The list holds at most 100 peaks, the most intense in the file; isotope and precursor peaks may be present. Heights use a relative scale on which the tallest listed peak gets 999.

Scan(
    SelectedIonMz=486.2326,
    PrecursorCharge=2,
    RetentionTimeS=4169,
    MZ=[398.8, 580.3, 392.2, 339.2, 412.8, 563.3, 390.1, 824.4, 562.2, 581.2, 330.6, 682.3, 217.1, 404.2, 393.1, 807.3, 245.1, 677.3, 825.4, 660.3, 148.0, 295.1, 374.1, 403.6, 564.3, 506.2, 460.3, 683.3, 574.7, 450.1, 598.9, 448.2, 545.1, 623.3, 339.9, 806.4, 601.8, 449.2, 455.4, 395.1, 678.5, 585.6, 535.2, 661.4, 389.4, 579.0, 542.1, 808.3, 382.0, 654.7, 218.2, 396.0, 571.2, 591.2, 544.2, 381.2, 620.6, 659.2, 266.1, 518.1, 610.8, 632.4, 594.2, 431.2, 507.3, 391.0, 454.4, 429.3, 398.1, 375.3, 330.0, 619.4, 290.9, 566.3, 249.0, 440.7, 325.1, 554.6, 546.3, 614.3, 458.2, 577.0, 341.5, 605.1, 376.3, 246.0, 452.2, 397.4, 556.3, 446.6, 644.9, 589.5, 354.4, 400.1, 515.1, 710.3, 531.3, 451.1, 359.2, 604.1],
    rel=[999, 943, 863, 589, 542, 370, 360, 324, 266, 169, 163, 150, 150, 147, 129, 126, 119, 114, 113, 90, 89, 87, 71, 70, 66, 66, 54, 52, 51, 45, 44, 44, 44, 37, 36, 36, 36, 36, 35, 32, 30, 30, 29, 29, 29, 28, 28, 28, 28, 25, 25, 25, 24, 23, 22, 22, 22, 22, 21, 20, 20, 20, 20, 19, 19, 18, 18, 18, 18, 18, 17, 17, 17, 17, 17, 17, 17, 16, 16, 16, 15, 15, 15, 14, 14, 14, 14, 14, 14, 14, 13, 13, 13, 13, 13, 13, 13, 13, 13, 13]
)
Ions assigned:
mz,ion
580.3,b5
392.2,y3
339.2,b6^2
412.8,b7^2
563.3,b5-NH3
824.4,b7
562.2,b5-H2O
581.2,b5 13C
393.1,y3 13C
807.3,b7-NH3
677.3,b6
660.3,b6-NH3
148.0,y1
295.1,y2
374.1,y3-H2O
564.3,b5-NH3 13C
506.2,y4
448.2,b4-H2O
806.4,b7-H2O
661.4,b6-NH3 13C
808.3,b7-NH3 13C
659.2,b6-H2O
266.1,b2
507.3,y4 13C
375.3,y3-H2O 13C
Proposed peptide: QHSLNPFE
Confidence in the match: 99%
Next best: none
Molecular formula: C43H62N12O14
Monoisotopic mass: 970.4508 Da
Intensity explained: 58%
Backbone bonds with an ion: 5 of 7
Species: Schizosaccharomyces pombe
Order not fixed by the main ion series: Q1-H2, S3-L4

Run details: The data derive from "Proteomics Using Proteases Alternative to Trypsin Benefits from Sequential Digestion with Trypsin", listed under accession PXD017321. Organism(s): Schizosaccharomyces pombe OY26. MS2 spectra: CID, acquired on LTQ Orbitrap Elite. Fragment masses are of low resolution, good to about 0.5 m/z.